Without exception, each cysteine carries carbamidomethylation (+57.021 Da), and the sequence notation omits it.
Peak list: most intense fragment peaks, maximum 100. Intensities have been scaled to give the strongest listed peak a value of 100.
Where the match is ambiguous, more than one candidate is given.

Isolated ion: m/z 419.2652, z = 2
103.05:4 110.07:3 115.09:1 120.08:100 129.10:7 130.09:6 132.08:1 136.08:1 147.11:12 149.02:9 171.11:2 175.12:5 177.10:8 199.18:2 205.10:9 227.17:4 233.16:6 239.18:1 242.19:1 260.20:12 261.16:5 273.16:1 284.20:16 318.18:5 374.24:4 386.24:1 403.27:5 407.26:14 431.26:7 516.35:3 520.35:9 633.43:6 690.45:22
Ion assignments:
147.11  y1 +K
260.20  y2 +L
407.26  y3 +F
520.35  y4 +L
633.43  y5 +L
690.45  y6 +G
205.10  b2 +FG
318.18  b3 +L
431.26  b4 +L
129.10  y1-H2O
130.09  y1-NH3
242.19  y2-H2O
177.10  a2
403.27  a4
171.11  internal GL
199.18  internal LL-CO
227.17  internal LL
233.16  internal LF-CO
261.16  internal LF
284.20  internal GLL
374.24  internal LLF
120.08  Imm-F
Possible peptides:
1) FGLLFLK (very strong)
Theoretical neutral mass: 836.5160 Da
Precursor mass error: -0.2 ppm
Share of listed intensity explained: 90%
Cleavages seen: 6 of 6
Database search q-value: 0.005
Order not fixed by the main ion series: none

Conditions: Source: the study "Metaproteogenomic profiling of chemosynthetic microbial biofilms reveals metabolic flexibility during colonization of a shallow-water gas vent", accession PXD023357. Experimental condition: organism: microbial mat metagenome (Epsilon- and Gammaproteobacteria); material: filamentous microbial biofilm; setting: shallow-water marine gas vent, about 3 m depth; extract: total protein, Laemmli buffer and urea, in-gel trypsin digest; method: label-free nanoLC-MS/MS, C18, Q Exactive HF, data-dependent acquisition. Protein digestion was performed with trypsin.